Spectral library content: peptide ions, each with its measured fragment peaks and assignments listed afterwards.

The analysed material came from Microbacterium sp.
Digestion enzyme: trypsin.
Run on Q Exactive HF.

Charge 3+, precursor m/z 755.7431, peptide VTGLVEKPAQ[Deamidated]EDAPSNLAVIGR
169.0610 (rel. 20)
171.1133 (rel. 7)
173.1287 (rel. 54) "a2"
183.1133 (rel. 18) "b2-H2O"
186.0876 (rel. 41)
201.1233 (rel. 50) "b2"
204.1344 (rel. 65)
225.0981 (rel. 14)
232.1405 (rel. 28) "y2"
240.1340 (rel. 75) "b3-H2O"
243.1085 (rel. 20)
258.1438 (rel. 30) "b3"
270.1818 (rel. 12) "int GLV"
272.1606 (rel. 25) "int TGL"
285.1187 (rel. 22)
295.1044 (rel. 19)
297.1560 (rel. 12)
299.1351 (rel. 15) "int PSN"
312.1305 (rel. 16)
313.1145 (rel. 13)
319.1618 (rel. 33)
341.1460 (rel. 22)
343.2339 (rel. 32) "a4"
345.2233 (rel. 25) "y3"
371.2302 (rel. 40) "b4"
423.1613 (rel. 25)
444.2944 (rel. 21) "y4"
463.7762 (rel. 12) "y9(2+)"
464.2760 (rel. 14)
487.2507 (rel. 32)
515.3307 (rel. 50) "y5"
526.2615 (rel. 14)
544.2721 (rel. 97)
628.4120 (rel. 15) "y6"
643.3422 (rel. 48)
742.4492 (rel. 21) "y7"
804.4395 (rel. 18)
829.4956 (rel. 28) "y8"
830.4852 (rel. 27)
854.4413 (rel. 14)
854.9651 (rel. 58)
855.4697 (rel. 67)
904.5017 (rel. 28)
905.0018 (rel. 34)
926.5425 (rel. 100) "y9"
965.5378 (rel. 13)
967.5198 (rel. 12)
968.5085 (rel. 15)
969.0312 (rel. 20)
997.5850 (rel. 25) "y10"
998.5823 (rel. 32) "y10 M+1"
1033.0547 (rel. 14) "y20(2+)"
1040.5529 (rel. 17)
1066.5897 (rel. 20)
1112.5992 (rel. 7) "y11"
1113.6022 (rel. 21)
1165.6609 (rel. 28)
1222.6779 (rel. 11)
1241.6610 (rel. 11) "y12"
1242.6573 (rel. 16) "y12 M+1"
1264.7090 (rel. 12)
1339.6954 (rel. 19) "b13"
1537.8114 (rel. 22)
1538.8057 (rel. 62) "y15"
ID confidence: high

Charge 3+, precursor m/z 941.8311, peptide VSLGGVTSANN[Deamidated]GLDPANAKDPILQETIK
201.1239 (rel. 6) "int SL"
214.1179 (rel. 9) "int GGV"
228.1346 (rel. 8) "int LGG"
240.1340 (rel. 5) "int SLG-H2O"
255.1708 (rel. 5)
258.1455 (rel. 8) "int SLG"
260.1969 (rel. 13) "y2"
282.1800 (rel. 31) "b3-H2O"
283.1404 (rel. 19) "int PAN"
297.1550 (rel. 28)
299.2072 (rel. 23)
302.5637 (rel. 5)
315.1658 (rel. 29) "int AKD"
327.2070 (rel. 5)
351.2025 (rel. 16)
354.1775 (rel. 15) "int PANA"
361.2435 (rel. 22) "y3"
368.2293 (rel. 14)
369.2135 (rel. 5)
379.2000 (rel. 4)
386.2392 (rel. 23) "a5"
396.2241 (rel. 48) "b5-H2O"
401.1671 (rel. 6) "int N[Deamidated]GLD"
414.2359 (rel. 31) "b5"
462.2339 (rel. 5)
468.2824 (rel. 6)
479.2622 (rel. 5)
482.2716 (rel. 6) "int PANAK"
485.3079 (rel. 20) "a6"
490.2882 (rel. 18) "y4"
495.2926 (rel. 13) "b6-H2O"
497.2730 (rel. 8)
513.3041 (rel. 6) "b6"
515.2099 (rel. 19)
579.2907 (rel. 5)
586.2389 (rel. 5)
596.3396 (rel. 8) "b7-H2O"
597.3000 (rel. 17) "int PANAKD"
618.3461 (rel. 23) "y5"
673.2711 (rel. 6)
731.4336 (rel. 23) "y6"
732.4259 (rel. 5)
769.4313 (rel. 44) "y14(2+)"
774.3278 (rel. 17)
911.9973 (rel. 33) "y17(2+)"
969.5163 (rel. 4) "y18(2+)"
970.0128 (rel. 8) "y18(2+) M+1"
1026.5215 (rel. 8)
1056.5957 (rel. 48) "y9"
1105.5702 (rel. 16) "y21(2+)"
1156.0829 (rel. 25) "y22(2+)"
1184.6877 (rel. 19) "y10"
1234.6367 (rel. 6)
1255.7279 (rel. 22) "y11"
1256.7072 (rel. 5)
1263.1708 (rel. 5)
1269.5619 (rel. 6)
1369.7716 (rel. 14) "y12"
1370.6542 (rel. 5)
1520.8214 (rel. 7) "y14-NH3"
1537.8605 (rel. 100) "y14"
1652.8719 (rel. 7) "y15"
1822.9880 (rel. 6) "y17"
1823.9647 (rel. 5)
ID confidence: high